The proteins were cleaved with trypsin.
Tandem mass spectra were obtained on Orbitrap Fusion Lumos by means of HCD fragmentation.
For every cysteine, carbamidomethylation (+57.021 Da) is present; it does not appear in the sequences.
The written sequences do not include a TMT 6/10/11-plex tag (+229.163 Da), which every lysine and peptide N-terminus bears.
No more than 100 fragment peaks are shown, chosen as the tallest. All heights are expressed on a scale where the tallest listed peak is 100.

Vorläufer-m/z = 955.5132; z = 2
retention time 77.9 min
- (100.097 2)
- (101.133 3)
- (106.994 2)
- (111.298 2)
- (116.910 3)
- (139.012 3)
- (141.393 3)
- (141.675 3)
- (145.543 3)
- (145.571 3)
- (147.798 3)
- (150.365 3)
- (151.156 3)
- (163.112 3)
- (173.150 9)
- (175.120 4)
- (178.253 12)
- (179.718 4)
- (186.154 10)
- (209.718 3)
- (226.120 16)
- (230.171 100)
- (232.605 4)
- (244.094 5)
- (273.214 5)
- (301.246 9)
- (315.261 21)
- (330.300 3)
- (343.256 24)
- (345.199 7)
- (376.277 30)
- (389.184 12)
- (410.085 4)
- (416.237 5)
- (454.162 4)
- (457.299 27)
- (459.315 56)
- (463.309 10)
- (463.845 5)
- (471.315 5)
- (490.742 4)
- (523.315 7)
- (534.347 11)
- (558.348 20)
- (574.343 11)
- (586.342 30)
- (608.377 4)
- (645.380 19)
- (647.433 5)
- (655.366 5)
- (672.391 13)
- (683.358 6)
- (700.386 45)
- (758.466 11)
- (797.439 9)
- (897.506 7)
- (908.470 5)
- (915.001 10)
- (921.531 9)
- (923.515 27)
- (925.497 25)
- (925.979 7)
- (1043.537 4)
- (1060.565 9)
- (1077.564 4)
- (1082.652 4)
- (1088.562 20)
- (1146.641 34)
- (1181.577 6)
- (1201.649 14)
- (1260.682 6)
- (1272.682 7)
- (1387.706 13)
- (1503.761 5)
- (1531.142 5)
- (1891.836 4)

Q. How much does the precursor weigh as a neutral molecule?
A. The m/z less the proton mass (1.00728), all multiplied by 2, is 1909.012 Da.

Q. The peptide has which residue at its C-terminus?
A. The residue is lysine (K).

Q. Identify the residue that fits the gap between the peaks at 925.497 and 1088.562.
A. The gap amounts to 163.065; the matching residue is tyrosine (Y) at residue mass 163.063.

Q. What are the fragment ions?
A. 376.277 = y1; 523.315 = y2; 343.256 = b1; 457.299 = b2; 586.342 = b3; 700.386 = b4; 797.439 = b5; 925.497 = b6; 1088.562 = b7; 1201.649 = b8; 1272.682 = b9; 1387.706 = b10; 459.315 = y2-CH4SO; 574.343 = y3-CH4SO; 645.380 = y4-CH4SO; 758.466 = y5-CH4SO; 921.531 = y6-CH4SO; 1146.641 = y8-CH4SO; 1260.682 = y9-CH4SO; 683.358 = b4-NH3; 908.470 = b6-NH3; 315.261 = a1; 558.348 = a3; 672.391 = a4; 897.506 = a6; 1060.565 = a7; 923.515 = p-CH4SO^2+; 389.184 = int. PQY; 230.171 = cleaved tag

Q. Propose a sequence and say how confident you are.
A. {"INENPQYIADM(+15.99)K": "99%"}

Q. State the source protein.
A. Uncharacterized protein (Dhaf_4416, B8FVL9), residues 280 to 291.

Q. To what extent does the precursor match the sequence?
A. That is an error of +5.1 ppm, since the calculated m/z is 955.5083.

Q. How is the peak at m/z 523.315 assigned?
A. The ion observed at m/z 523.315 is y2. It represents the last 2 residues (MK), charge 1+.